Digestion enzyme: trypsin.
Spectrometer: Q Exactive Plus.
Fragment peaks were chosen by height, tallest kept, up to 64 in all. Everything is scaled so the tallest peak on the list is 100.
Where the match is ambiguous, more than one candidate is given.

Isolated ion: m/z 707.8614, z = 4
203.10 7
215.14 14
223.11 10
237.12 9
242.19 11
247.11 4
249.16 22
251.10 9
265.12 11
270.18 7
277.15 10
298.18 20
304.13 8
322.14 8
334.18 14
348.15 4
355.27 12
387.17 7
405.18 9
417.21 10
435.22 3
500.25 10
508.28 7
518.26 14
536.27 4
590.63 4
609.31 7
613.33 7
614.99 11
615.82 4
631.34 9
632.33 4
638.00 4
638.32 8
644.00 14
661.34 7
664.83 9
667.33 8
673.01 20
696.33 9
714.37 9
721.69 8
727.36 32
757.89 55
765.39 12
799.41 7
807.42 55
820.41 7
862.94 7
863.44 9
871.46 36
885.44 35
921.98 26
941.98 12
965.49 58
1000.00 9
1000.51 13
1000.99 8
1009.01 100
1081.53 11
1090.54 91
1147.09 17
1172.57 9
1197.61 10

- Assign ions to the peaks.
  696.33 → y5
1172.57 → y9
664.83 → y10(2+)
714.37 → y11(2+)
757.89 → y12(2+)
807.42 → y13(2+)
871.46 → y14(2+)
921.98 → y15(2+)
614.99 → y15(3+)
965.49 → y16(2+)
644.00 → y16(3+)
1009.01 → y17(2+)
673.01 → y17(3+)
1090.54 → y18(2+)
727.36 → y18(3+)
1147.09 → y19(2+)
1197.61 → y20(2+)
334.18 → b3
435.22 → b4
536.27 → b5
885.44 → b23(3+)
862.94 → y14-17(2+)
1000.00 → y17-18(2+)
1081.53 → y18-18(2+)
417.21 → b4-18
518.26 → b5-18
631.34 → b6-18
508.28 → a5
203.10 → internal TT
215.14 → internal TL
223.11 → internal YS-28
237.12 → internal YT-28
247.11 → internal YT-18
249.16 → internal LY-28
251.10 → internal YS
265.12 → internal YT
277.15 → internal LY
304.13 → internal GYT-18
322.14 → internal GYT
863.44 → y14-17(2+) iso1
1000.51 → y17-18(2+) iso1

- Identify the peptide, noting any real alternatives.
  IGYTTLYSSTQVSVRPLEHTQYER
How sure: 99%
Runners-up: none in contention